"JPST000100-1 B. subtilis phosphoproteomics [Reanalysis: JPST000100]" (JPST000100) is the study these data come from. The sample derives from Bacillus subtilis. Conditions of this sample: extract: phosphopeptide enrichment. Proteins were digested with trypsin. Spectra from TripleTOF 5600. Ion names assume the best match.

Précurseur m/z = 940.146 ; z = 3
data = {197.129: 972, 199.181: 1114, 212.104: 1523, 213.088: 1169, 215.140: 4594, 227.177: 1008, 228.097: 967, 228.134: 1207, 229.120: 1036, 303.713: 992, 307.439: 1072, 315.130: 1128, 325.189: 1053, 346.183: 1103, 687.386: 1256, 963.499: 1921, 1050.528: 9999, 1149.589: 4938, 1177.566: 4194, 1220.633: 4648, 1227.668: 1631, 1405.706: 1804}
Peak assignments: none
First choice: unassigned
Neutral mass: 2817.416 Da
A peptide near this m/z would explain some peaks: TLEEGQAVSFEIVEGNR/2 at m/z 939.47, with b2 = 215.140; y3 = 346.183; y9 = 1050.528; y10 = 1149.589; y11 = 1220.633; y13 = 1405.706